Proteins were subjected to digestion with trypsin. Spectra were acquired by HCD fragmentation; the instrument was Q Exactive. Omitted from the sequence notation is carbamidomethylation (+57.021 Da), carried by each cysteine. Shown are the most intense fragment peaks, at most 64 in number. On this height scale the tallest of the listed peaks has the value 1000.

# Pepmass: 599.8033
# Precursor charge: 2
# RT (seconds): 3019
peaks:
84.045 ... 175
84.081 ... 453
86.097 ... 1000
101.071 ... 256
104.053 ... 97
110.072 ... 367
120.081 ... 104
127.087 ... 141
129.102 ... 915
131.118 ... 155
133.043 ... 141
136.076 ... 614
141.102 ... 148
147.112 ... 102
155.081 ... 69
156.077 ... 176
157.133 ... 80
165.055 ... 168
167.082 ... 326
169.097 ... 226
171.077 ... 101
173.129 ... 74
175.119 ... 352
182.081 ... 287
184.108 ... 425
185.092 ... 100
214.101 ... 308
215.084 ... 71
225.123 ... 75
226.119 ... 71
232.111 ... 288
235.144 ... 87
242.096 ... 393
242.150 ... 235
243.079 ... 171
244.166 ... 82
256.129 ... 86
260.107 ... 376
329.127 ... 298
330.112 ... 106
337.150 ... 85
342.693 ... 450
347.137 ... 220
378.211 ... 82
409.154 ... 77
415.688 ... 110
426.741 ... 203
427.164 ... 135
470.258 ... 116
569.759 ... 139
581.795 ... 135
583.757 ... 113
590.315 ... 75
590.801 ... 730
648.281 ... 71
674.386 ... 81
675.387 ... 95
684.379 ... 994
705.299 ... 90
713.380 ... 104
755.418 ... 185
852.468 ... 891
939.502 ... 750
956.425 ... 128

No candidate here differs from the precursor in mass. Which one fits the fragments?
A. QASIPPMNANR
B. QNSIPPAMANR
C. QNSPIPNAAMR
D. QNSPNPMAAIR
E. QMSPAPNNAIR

Answer E: QMSPAPNNAIR.

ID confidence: 99%
Ions assigned:
* 84.045 = immonium Q-NH3
* 86.097 = immonium L/I
* 101.071 = a1
* 104.053 = immonium M
* 141.102 = internal PA-CO
* 167.082 = internal SP-H2O
* 169.097 = internal PA
* 175.119 = y1
* 185.092 = internal SP
* 232.111 = a2
* 242.096 = b2-H2O
* 243.079 = b2-NH3
* 256.129 = internal SPA
* 260.107 = b2
* 329.127 = b3-H2O
* 330.112 = b3-NH3
* 342.693 = y6 2+
* 347.137 = b3
* 378.211 = y7 2+
* 426.741 = y8 2+
* 427.164 = b4-NH3
* 470.258 = y9 2+
* 590.801 = prec-H2O 2+
* 684.379 = y6
* 755.418 = y7
* 852.468 = y8
* 939.502 = y9